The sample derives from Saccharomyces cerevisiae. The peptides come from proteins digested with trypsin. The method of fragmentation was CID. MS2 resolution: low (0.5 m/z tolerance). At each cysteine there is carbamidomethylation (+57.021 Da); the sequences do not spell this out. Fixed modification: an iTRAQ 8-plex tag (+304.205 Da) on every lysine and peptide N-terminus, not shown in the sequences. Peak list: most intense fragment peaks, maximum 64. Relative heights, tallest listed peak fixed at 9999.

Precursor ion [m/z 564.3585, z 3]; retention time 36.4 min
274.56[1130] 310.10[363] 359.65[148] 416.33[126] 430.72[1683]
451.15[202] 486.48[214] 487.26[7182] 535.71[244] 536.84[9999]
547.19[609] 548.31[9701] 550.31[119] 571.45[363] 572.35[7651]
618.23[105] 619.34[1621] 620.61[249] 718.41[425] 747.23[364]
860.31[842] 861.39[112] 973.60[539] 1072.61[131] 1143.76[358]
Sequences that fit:
1) DLDVILVAPK, 99%
Elemental formula: C64[13C]14H135N17[15N]2O21 | Calculated mass: 1690.0490 Da | Mass error: +2.7 ppm | Matched intensity: 95% | Backbone bonds with an ion: 6 of 9 | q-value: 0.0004 | Organism: Saccharomyces cerevisiae | Precursor neutral mass: 1690.054 Da | Order taken from the database: D1-V4
Peaks accounted for:
274.56[1130] [y2^2] 310.10[363] [y3^2] 359.65[148] [?] 416.33[126] [?] 430.72[1683] [b5^2]
451.15[202] [y1] 486.48[214] [?] 487.26[7182] [b6^2] 535.71[244] [?] 536.84[9999] [b7^2]
547.19[609] [?] 548.31[9701] [y2] 550.31[119] [?] 571.45[363] [?] 572.35[7651] [b8^2]
618.23[105] [?] 619.34[1621] [y3] 620.61[249] [?] 718.41[425] [y4] 747.23[364] [b4]
860.31[842] [b5] 861.39[112] [b5 isotope] 973.60[539] [b6] 1072.61[131] [b7] 1143.76[358] [b8]